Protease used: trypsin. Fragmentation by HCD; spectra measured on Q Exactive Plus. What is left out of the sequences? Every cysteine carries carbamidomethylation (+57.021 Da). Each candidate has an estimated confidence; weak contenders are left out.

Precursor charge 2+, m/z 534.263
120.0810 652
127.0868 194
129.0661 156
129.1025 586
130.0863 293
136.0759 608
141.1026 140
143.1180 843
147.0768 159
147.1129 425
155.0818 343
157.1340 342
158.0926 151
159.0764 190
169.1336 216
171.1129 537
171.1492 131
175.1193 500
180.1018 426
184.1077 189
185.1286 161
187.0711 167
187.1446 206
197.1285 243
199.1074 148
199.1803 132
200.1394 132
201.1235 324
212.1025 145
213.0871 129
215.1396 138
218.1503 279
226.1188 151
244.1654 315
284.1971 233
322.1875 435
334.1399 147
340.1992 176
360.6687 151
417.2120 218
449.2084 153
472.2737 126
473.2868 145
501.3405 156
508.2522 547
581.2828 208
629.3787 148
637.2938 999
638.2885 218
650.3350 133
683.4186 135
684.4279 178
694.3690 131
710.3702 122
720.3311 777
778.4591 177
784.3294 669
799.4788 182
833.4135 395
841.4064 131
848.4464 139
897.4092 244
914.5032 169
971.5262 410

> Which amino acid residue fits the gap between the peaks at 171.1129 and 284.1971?
Observed difference: 113.0842. Matching residue: leucine or isoleucine (L/I). Residue mass: 113.0841.

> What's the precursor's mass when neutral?
The calculation (m/z − 1.00728) × 2 returns 1066.511 Da.

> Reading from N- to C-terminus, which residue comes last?
Arginine, written R.

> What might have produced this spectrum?
GLLM(ox)EGEFR
Confidence in the match: very high
Not ruled out: none

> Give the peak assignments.
175.1193 → y1
322.1875 → y2
508.2522 → y4
637.2938 → y5
784.3294 → y6
897.4092 → y7
449.2084 → y7^2
171.1129 → b2
284.1971 → b3
158.0926 → y1-NH3
720.3311 → y6-CH4SO
833.4135 → y7-CH4SO
417.2120 → y7-CH4SO^2
143.1180 → a2
334.1399 → GEF internal
120.0810 → F immonium

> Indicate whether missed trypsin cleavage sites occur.
None were missed.

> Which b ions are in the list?
b2 and b3.

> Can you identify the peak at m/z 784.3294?
m/z 784.3294 = y6; the last 6 residues (MEGEFR), charge 1+.